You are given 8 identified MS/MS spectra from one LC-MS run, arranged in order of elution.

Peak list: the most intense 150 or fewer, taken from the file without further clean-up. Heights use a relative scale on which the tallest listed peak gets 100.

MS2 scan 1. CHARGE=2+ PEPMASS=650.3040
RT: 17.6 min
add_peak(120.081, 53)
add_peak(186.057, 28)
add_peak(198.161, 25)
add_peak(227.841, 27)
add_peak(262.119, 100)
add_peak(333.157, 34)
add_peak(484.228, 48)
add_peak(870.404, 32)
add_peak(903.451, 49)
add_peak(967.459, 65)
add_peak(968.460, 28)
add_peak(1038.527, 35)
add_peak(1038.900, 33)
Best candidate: FNAPGNIM[+15.9949]YEK 0.90
Precursor error: -2.4 ppm | Intensity explained: 65% | Species: Eubacterium maltosivorans | Measured neutral mass: 1298.593 Da
Peak assignments: 870.404 = y7, 967.459 = y8 +P, 484.228 = y8++, 262.119 = b2 +FN, 333.157 = b3 +A, 120.081 = imm(F), 968.460 = y8 iso1

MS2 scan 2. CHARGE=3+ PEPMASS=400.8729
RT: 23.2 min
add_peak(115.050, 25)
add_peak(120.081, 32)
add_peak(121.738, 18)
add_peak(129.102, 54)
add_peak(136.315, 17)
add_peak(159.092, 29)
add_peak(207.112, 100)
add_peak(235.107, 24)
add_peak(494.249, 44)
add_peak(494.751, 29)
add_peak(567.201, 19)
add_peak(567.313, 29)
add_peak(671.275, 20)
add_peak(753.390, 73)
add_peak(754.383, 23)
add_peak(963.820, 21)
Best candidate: GGVSFWEKYK 0.90
Precursor error: -0.5 ppm | Intensity explained: 79% | Species: Eubacterium maltosivorans | Measured neutral mass: 1199.597 Da
Peak assignments: 567.313 = y4, 753.390 = y5 +W, 494.249 = y7++ +SF, 115.050 = b2 +GG, 129.102 = y1-H2O, 207.112 = internal SF-CO, 235.107 = internal SF, 120.081 = imm(F), 159.092 = imm(W), 494.751 = y7++ iso1

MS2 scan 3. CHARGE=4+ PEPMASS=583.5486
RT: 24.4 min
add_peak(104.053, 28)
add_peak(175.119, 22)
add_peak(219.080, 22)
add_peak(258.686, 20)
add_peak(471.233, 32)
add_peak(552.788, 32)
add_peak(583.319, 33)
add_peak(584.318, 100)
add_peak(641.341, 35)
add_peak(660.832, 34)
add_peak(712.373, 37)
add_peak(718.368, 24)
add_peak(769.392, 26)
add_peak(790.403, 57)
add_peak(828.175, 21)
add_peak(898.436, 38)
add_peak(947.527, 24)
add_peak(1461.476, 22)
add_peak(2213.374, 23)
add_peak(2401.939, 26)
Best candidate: RGQELGAGEICINSIDTDGVKR 0.90
Precursor error: +0.2 ppm | Intensity explained: 48% | Species: Eubacterium maltosivorans | Measured neutral mass: 2330.165 Da
Peak assignments: 175.119 = y1 +R, 790.403 = y7, 552.788 = y10++ +NSI, 660.832 = y12++ +CI, 471.233 = b4, 641.341 = b6 +LG, 712.373 = b7 +A, 769.392 = b8 +G, 898.436 = b9 +E

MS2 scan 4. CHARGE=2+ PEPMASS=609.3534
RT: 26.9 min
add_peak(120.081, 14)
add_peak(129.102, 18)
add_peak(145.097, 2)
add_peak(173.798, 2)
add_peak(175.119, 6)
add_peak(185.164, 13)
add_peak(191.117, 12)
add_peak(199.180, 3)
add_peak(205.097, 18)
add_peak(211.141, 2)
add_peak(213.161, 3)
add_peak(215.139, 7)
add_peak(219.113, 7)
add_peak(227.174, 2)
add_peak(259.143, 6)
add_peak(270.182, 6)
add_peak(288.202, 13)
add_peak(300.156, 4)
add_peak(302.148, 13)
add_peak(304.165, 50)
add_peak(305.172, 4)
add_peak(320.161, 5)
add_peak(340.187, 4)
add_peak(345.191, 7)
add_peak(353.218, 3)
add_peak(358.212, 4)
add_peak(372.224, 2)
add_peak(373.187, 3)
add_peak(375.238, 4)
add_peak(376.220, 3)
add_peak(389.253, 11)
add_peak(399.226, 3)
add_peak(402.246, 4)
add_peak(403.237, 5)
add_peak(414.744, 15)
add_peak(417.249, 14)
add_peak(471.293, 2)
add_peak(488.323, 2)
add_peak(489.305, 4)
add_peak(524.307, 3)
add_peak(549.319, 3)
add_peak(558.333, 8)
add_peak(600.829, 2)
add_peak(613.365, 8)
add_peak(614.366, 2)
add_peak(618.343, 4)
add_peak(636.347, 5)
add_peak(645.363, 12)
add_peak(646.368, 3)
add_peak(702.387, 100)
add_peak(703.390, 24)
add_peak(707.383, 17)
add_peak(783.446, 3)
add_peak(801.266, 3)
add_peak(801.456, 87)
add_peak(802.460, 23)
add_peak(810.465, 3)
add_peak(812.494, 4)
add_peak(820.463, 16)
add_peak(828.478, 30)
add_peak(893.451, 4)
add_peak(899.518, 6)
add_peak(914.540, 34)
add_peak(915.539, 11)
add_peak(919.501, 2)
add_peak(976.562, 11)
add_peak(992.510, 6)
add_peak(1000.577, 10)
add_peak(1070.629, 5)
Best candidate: FGVIVGSGVGGLR 0.99
Precursor error: -0.5 ppm | Intensity explained: 62% | Species: Eubacterium maltosivorans | Measured neutral mass: 1216.692 Da
Peak assignments: 175.119 = y1 +R, 288.202 = y2 +L, 402.246 = y4 +GG, 558.333 = y6 +GV, 645.363 = y7 +S, 702.387 = y8 +G, 801.456 = y9 +V, 914.540 = y10 +I, 1070.629 = y12 +GV, 205.097 = b2 +FG, 304.165 = b3 +V, 417.249 = b4 +I, 783.446 = y9-H2O, 389.253 = a4, 185.164 = internal VI-CO, 213.161 = internal VI, 270.182 = internal GVI, 120.081 = imm(F), 646.368 = y7 iso1, 703.390 = y8 iso1, 802.460 = y9 iso1, 915.539 = y10 iso1

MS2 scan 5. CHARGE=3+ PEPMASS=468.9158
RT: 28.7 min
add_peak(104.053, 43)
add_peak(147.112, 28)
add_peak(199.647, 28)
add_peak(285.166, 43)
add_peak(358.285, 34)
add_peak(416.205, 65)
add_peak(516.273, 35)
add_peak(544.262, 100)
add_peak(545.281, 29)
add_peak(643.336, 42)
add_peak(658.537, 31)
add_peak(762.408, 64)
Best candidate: RAGMQVMELLEK 0.90
Precursor error: -0.7 ppm | Intensity explained: 71% | Species: Eubacterium maltosivorans | Measured neutral mass: 1403.726 Da
Peak assignments: 147.112 = y1 +K, 762.408 = y6, 285.166 = b3 +RAG, 416.205 = b4 +M, 544.262 = b5 +Q, 643.336 = b6 +V, 104.053 = imm(M)

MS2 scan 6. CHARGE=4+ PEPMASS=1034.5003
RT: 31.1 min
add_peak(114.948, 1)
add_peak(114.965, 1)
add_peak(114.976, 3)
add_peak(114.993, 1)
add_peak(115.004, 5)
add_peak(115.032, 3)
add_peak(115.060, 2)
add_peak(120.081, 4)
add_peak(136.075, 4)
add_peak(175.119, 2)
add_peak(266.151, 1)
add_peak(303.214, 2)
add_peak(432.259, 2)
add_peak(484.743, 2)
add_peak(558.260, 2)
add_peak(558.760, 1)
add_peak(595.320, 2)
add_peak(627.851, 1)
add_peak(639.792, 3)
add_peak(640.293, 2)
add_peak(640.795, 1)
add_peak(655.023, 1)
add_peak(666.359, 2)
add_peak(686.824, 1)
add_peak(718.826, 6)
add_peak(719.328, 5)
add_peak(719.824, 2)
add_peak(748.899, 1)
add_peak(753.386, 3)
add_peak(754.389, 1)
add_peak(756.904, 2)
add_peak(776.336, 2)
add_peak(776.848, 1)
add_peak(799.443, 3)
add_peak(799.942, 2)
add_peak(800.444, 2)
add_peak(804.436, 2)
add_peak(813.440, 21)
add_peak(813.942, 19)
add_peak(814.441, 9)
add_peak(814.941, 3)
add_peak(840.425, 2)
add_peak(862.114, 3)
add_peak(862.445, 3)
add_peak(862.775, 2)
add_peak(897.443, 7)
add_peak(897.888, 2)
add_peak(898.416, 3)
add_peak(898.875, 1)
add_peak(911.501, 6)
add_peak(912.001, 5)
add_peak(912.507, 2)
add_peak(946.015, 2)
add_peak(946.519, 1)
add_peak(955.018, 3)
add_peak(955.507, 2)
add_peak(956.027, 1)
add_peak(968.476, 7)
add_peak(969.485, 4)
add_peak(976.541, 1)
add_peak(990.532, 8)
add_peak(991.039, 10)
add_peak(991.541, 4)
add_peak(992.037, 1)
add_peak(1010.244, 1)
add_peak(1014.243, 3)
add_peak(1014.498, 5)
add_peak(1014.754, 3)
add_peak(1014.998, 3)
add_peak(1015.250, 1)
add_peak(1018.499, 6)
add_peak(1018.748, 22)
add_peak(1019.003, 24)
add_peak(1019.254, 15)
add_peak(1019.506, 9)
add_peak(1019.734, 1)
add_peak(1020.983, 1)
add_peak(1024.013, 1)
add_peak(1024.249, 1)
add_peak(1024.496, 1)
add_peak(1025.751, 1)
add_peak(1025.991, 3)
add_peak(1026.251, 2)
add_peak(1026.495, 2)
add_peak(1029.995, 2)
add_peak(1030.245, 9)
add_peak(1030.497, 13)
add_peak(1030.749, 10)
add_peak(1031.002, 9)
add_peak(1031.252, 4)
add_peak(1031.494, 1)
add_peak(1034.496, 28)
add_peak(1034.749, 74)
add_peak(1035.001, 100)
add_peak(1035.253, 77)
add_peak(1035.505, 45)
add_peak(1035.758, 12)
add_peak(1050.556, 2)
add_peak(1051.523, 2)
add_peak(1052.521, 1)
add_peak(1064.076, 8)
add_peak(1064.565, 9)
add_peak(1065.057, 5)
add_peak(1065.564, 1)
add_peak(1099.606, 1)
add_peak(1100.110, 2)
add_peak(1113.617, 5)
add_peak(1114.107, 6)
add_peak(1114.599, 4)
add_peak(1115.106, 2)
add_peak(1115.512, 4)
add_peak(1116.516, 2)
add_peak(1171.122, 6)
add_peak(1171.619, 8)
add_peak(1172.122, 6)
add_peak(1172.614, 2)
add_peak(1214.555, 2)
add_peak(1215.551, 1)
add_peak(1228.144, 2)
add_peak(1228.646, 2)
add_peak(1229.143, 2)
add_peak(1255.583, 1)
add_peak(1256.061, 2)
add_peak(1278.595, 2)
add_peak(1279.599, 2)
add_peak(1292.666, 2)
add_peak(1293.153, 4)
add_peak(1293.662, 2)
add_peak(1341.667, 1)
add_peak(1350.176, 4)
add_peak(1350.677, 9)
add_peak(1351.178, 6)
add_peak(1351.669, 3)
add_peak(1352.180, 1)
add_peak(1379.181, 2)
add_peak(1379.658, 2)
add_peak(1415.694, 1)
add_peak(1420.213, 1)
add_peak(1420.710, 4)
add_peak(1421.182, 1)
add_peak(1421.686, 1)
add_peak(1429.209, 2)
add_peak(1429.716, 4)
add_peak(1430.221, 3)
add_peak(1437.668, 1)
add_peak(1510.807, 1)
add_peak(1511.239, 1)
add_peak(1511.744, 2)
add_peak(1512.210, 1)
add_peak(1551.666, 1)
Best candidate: EILRPVNRFEGNSIPVSAFVDNEDGTYM[+15.9949]AGSSAYEKR 0.99
Precursor error: -0.8 ppm | Intensity explained: 77% | Species: Eubacterium maltosivorans | Measured neutral mass: 4133.972 Da
Peak assignments: 175.119 = y1 +R, 303.214 = y2 +K, 432.259 = y3 +E, 595.320 = y4 +Y, 666.359 = y5 +A, 753.386 = y6 +S, 840.425 = y7 +S, 897.443 = y8 +G, 968.476 = y9 +A, 484.743 = y9++, 1115.512 = y10 +M[+15.9949], 558.260 = y10++, 1278.595 = y11 +Y, 639.792 = y11++, 718.826 = y13++ +GT, 1551.666 = y14 +D, 776.336 = y14++, 897.888 = y16++ +NE, 1255.583 = y23++, 627.851 = b10++, 756.904 = b13++ +GNS, 813.440 = b14++ +I, 911.501 = b16++ +PV, 955.018 = b17++ +S, 990.532 = b18++ +A, 1064.076 = b19++ +F, 1113.617 = b20++ +V, 1171.122 = b21++ +D, 1228.144 = b22++ +N, 1292.666 = b23++ +E, 862.114 = b23+++, 1350.176 = b24++ +D, 1429.209 = b26++ +GT, 1051.523 = y10-CH4SO, 686.824 = y13-CH4SO++, 804.436 = b14-H2O++, 946.015 = b17-H2O++, 1341.667 = b24-NH3++, 1420.213 = b26-H2O++, 1420.710 = b26-NH3++, 1018.499 = precursor-CH4SO++++, 1029.995 = precursor-H2O++++, 1030.245 = precursor-NH3++++, 1034.496 = precursor++++, 120.081 = imm(F), 136.075 = imm(Y), 558.760 = y10++ iso1, 640.293 = y11++ iso1, 640.795 = y11++ iso2, 719.328 = y13++ iso1, 719.824 = y13++ iso2, 754.389 = y6 iso1, 813.942 = b14++ iso1, 814.441 = b14++ iso2, 814.941 = b14++ iso3, 862.445 = b23+++ iso1, 862.775 = b23+++ iso2, 912.001 = b16++ iso1, 912.507 = b16++ iso2, 946.519 = b17-H2O++ iso1, 969.485 = y9 iso1, 991.039 = b18++ iso1, 991.541 = b18++ iso2, 992.037 = b18++ iso3, 1018.748 = precursor-CH4SO++++ iso1, 1019.003 = precursor-CH4SO++++ iso2, 1019.254 = precursor-CH4SO++++ iso3, 1030.497 = precursor-NH3++++ iso1, 1030.749 = precursor-NH3++++ iso2, 1031.002 = precursor-NH3++++ iso3, 1034.749 = precursor++++ iso1, 1035.001 = precursor++++ iso2, 1035.253 = precursor++++ iso3, 1052.521 = y10-CH4SO iso1, 1116.516 = y10 iso1, 1171.619 = b21++ iso1, 1172.122 = b21++ iso2, 1172.614 = b21++ iso3, 1228.646 = b22++ iso1, 1229.143 = b22++ iso2, 1279.599 = y11 iso1, 1350.677 = b24++ iso1, 1351.178 = b24++ iso2, 1351.669 = b24++ iso3, 1429.716 = b26++ iso1, 1430.221 = b26++ iso2

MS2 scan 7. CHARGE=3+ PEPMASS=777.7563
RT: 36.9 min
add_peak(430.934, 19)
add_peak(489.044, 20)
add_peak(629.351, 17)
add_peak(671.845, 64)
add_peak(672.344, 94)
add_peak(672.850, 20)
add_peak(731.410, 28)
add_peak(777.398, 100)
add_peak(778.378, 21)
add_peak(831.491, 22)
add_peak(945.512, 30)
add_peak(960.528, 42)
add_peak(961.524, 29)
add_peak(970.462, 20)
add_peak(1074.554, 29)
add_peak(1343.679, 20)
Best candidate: RFQSVLVDEPTVEDTITILR 0.90
Precursor error: -0.5 ppm | Intensity explained: 34% | Species: Eubacterium maltosivorans | Measured neutral mass: 2330.247 Da
Peak assignments: 831.491 = y7, 960.528 = y8 +E, 629.351 = y11++ +PTV, 731.410 = b6, 945.512 = b8 +VD, 1074.554 = b9 +E, 961.524 = y8 iso1

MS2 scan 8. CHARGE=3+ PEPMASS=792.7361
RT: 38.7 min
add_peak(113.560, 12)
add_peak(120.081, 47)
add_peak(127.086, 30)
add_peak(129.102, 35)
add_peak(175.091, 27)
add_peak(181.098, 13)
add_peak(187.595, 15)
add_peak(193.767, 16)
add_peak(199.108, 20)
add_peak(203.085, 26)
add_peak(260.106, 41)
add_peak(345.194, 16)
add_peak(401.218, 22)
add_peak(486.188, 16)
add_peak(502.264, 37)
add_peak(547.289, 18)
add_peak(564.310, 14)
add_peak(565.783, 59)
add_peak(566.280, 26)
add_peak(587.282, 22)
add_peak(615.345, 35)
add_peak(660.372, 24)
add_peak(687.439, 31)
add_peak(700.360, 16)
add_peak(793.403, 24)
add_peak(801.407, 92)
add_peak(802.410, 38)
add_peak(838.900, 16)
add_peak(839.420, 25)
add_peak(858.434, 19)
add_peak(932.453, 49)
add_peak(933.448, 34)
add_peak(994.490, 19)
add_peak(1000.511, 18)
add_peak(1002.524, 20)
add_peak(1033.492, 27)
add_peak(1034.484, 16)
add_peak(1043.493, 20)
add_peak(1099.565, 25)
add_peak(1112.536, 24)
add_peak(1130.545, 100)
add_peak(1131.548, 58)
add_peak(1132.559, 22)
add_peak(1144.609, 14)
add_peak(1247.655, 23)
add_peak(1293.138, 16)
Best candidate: AMGIDVIGKDVFPTMGELTPER 0.99
Precursor error: -0.0 ppm | Intensity explained: 68% | Species: Eubacterium maltosivorans | Measured neutral mass: 2375.186 Da
Peak assignments: 401.218 = y3 +PER, 502.264 = y4 +T, 615.345 = y5 +L, 801.407 = y7 +GE, 932.453 = y8 +M, 1033.492 = y9 +T, 1130.545 = y10 +P, 565.783 = y10++, 1002.524 = y18++, 203.085 = b2 +AM, 260.106 = b3 +G, 587.282 = b6 +IDV, 700.360 = b7 +I, 1000.511 = b10 +GKD, 1099.565 = b11 +V, 1112.536 = y10-H2O, 175.091 = a2, 181.098 = internal PT-H2O, 199.108 = internal PT, 120.081 = imm(F), 566.280 = y10++ iso1, 802.410 = y7 iso1, 933.448 = y8 iso1, 1131.548 = y10 iso1, 1132.559 = y10 iso2

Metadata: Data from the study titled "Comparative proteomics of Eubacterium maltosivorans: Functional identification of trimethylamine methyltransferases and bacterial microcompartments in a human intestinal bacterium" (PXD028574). Organism(s): Eubacterium maltosivorans. Experimental condition: material: cells; medium: basal medium with 2.5 g/L peptone and 2.5 g/L yeast extract; time: late exponential phase. Proteins were proteolysed with trypsin. Fragment spectra were generated by HCD and measured on Orbitrap Exploris 480.